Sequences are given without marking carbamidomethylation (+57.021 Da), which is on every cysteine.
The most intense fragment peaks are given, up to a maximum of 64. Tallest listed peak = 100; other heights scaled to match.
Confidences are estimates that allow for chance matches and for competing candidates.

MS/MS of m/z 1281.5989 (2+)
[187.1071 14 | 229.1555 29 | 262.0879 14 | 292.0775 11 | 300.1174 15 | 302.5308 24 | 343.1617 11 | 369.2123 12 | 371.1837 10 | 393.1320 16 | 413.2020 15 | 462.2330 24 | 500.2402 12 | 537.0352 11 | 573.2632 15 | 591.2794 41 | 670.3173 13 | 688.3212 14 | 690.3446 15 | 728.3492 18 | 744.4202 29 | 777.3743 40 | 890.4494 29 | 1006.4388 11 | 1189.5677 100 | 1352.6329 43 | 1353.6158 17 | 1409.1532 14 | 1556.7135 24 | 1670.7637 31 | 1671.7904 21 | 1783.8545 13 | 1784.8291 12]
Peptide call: SVSLTCMINGFYPSDISVEWEK
Match probability: 99%
Precursor error: +0.6 ppm
Explained intensity: 58%
Observed mass: 2561.183 Da
Order taken from the database: S1-V2, S3-M7, G10-F11, P13-I16, W20-K22
Fragment assignments: 462.2330 [y(3)], 591.2794 [y(4)], 690.3446 [y(5)], 777.3743 [y(6)], 1189.5677 [y(10)], 1352.6329 [y(11)], 1556.7135 [y(13)], 1670.7637 [y(14)], 1783.8545 [y(15)], 187.1071 [b(2)], 573.2632 [y(4)-H2O], 369.2123 [b(4)-H2O], 292.0775 [internal-CM], 300.1174 [internal-PSD], 413.2020 [internal-PSDI]

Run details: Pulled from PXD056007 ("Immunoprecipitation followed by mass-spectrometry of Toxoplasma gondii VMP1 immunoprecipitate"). Sample species: Toxoplasma gondii RH. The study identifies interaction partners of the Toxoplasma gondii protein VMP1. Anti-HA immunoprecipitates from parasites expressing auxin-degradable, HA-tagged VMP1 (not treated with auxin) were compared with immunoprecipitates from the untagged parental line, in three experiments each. Sample details: strain: RH TIR1; material: tachyzoites grown in human foreskin fibroblasts; genotype: parental (RHTIR1); treatment: no auxin (IAA); time: 48 h post-infection; extract: anti-HA immunoprecipitate. Proteins were cut into peptides with trypsin. Data were collected with HCD fragmentation on Q Exactive HF.